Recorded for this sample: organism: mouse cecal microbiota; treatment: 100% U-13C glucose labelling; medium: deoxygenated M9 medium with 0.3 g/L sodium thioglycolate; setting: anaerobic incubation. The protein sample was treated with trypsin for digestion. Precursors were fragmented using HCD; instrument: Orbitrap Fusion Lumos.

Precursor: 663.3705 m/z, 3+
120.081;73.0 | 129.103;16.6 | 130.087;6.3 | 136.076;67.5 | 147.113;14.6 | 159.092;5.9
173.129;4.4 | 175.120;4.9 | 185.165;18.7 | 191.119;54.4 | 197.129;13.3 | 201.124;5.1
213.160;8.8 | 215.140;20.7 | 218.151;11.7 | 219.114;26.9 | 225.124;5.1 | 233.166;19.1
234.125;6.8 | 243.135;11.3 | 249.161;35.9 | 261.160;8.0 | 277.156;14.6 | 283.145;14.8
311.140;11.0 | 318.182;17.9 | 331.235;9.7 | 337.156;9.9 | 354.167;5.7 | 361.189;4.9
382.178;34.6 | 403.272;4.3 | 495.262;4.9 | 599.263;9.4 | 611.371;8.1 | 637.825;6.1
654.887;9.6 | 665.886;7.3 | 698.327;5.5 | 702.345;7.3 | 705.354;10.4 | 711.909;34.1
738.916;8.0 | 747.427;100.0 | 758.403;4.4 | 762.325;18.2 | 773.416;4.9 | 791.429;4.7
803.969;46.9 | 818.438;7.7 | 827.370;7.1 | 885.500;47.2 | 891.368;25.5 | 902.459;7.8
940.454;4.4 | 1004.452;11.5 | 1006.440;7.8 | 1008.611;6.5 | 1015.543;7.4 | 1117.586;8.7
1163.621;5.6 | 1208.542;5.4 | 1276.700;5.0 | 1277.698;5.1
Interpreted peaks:
ion	m/z
imm(F)	120.081
y1-H2O	129.103
y1-NH3	130.087
imm(Y)	136.076
y1	147.113
internal-VI-CO	185.165
a2	191.119
internal-PV	197.129
y2-NH3	201.124
internal-VI	213.160
y2	218.151
b2	219.114
internal-YI-CO	249.161
internal-YI	277.156
internal-FY-CO	283.145
internal-FY	311.140
y3	331.235
b3	382.178
b4	495.262
y12(2+)	611.371
y13(2+)	654.887
y14(2+)	711.909
y15-NH3(2+)	738.916
y15(2+)	747.427
y16(2+)	803.969
y17(2+)	885.500
y10	1008.611
Top candidate: AFYIANSGRPGPVVIDIAK (confidence 0.99)
Calculated monoisotopic mass: 1987.0891 Da | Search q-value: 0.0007 | Measured neutral mass: 1987.090 Da